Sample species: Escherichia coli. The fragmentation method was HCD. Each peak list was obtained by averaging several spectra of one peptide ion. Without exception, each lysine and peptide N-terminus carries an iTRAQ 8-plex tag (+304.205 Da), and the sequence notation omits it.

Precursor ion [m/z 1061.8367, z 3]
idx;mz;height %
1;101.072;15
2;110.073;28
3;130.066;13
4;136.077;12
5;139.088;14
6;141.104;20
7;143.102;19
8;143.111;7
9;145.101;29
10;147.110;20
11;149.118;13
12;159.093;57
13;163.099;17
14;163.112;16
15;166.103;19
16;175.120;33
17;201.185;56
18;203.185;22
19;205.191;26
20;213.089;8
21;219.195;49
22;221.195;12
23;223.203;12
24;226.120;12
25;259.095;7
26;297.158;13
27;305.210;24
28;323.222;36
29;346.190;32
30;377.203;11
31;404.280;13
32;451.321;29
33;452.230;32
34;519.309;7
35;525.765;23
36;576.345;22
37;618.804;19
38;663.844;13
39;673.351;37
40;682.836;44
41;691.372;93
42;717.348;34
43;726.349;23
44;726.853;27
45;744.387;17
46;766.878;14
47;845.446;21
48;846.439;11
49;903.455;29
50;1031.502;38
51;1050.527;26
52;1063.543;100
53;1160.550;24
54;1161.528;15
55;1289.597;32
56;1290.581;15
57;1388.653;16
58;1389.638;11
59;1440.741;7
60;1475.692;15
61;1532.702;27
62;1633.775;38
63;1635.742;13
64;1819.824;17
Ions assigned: 175.12 -> y1, 377.20 -> y3, 673.35 -> y6, 744.39 -> y7, 845.45 -> y8, 1031.50 -> y10, 1160.55 -> y11, 1289.60 -> y12, 1388.65 -> y13, 1475.69 -> y14, 1532.70 -> y15, 1633.78 -> y16, 576.35 -> b2, 691.37 -> b3, 346.19 -> b3 2+, 903.46 -> b5, 452.23 -> b5 2+, 1050.53 -> b6, 525.77 -> b6 2+, 618.80 -> b7 2+, 682.84 -> b8 2+, 726.35 -> b9 2+, 717.35 -> b9-H2O 2+, 1161.53 -> b18-NH3 2+, 213.09 -> int(DP), 226.12 -> int(PQ), 259.10 -> int(EE), 297.16 -> int(APQ), 101.07 -> imm Q, 159.09 -> imm W, 305.21 -> tag ion, 726.85 -> b9 2+ isotope, 846.44 -> y8 isotope, 1290.58 -> y12 isotope, 1389.64 -> y13 isotope
Likeliest peptide: RDDPDFWQSVTGSVEEGETAPQAAMR (99%)
Mods: only the fixed ones | Formula: C128[13C]7H207N38[15N]O48S | Bonds covered: 19 of 25 | Protein match: Dihydroneopterin triphosphate diphosphatase (nudB, P0AFC0) | Location: 30-55